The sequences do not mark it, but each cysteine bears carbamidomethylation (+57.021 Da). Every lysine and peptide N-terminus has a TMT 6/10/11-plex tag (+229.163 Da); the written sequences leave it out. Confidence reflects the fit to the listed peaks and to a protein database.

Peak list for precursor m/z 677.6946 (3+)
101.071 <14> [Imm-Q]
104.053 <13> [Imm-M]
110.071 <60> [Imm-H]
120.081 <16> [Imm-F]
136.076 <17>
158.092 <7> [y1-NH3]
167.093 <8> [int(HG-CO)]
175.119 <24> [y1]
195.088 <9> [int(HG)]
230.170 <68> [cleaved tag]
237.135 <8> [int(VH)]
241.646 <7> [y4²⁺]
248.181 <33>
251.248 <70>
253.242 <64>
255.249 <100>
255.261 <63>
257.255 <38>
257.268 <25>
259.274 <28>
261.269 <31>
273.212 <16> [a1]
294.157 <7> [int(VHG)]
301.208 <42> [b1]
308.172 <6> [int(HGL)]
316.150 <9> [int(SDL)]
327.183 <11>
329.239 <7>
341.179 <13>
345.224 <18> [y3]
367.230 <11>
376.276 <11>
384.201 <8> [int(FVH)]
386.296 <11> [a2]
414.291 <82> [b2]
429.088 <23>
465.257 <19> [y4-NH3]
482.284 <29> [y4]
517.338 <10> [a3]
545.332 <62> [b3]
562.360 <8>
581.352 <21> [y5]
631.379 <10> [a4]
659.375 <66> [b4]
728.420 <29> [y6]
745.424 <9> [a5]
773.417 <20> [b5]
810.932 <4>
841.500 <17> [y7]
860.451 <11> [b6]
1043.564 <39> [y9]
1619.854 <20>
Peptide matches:
1. ALMNNSQSDLFVHGLR (99%)
PTMs: only the fixed ones
Elemental formula: C85[13C]4H144N25[15N]O26S
Mass error: +2.4 ppm
Matched intensity: 57%
Cleavages seen: 13 of 15
Protein: Enoyl CoA hydratase domain containing 2 (A0A3Q2DEJ4)
Protein positions: 134-149
Residues whose order the peaks leave open: S8-D9, G14-L15

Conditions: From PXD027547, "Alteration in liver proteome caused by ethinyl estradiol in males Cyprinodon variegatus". Sampled organism(s): Cyprinodon variegatus. Sample details: run type: fraction series; material: liver; sex: male; TMT mix: 5 ethinyl estradiol 100 ng/L pools and 5 solvent control (DMSO) pools; time: 7 days exposure. Proteins were subjected to digestion with trypsin. Mass spectrometer: LTQ Orbitrap Elite.